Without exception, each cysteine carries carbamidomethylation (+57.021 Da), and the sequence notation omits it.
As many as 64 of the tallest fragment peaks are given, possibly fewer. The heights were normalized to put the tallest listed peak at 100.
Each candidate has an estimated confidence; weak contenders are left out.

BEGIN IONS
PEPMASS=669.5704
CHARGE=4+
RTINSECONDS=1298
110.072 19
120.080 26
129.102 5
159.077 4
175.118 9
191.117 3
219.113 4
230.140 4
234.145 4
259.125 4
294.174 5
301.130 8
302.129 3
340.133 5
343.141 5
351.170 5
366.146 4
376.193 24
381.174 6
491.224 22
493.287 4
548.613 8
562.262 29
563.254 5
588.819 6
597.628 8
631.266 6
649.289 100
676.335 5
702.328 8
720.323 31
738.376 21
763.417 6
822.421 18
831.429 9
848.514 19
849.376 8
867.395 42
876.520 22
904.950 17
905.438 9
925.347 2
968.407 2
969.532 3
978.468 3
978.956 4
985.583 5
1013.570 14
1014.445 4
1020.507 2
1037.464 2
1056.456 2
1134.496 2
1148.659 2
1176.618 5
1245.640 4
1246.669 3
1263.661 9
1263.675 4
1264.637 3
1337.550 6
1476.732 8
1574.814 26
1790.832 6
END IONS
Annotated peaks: y6 at 649.289, y8 at 867.395, y7 at 720.323, y5 at 562.262, b14 at 1574.814, imm F at 120.080, y3 at 376.193, y4 at 491.224, b8 at 876.520, b13++ at 738.376, a8 at 848.514, imm H at 110.072, b15-H2O++ at 822.421, b16++ at 904.950, b9 at 1013.570, b15++ at 831.429, b11 at 1263.661, y1 at 175.118, y8-H2O at 849.376, int(HY) at 301.130, y7-H2O at 702.328, b10++ at 588.819, b7 at 763.417, b16-H2O at 1790.832, b10 at 1176.618, b18+++ at 676.335, int(AS) at 159.077, int(FA) at 219.113, y9 at 1014.445, b11-H2O at 1245.640, int(FA-CO) at 191.117, b17++ at 978.468, y10-CH4SO at 1037.464
Match: HRGPITTIHYSPDVSM(ox)FASADSNR - 99%
Formula: C114H175N35O38S | Theoretical neutral mass: 2674.2558 Da | Precursor mass error: -1.2 ppm | Share of listed intensity explained: 80% | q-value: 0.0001 | Measured neutral mass: 2674.252 Da | Order not shown by the fragments: H1-T7, P12-D13, S22-N23

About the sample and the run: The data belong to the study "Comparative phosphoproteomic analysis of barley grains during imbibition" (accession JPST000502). enzyme=trypsin. Instrument: TripleTOF 5600.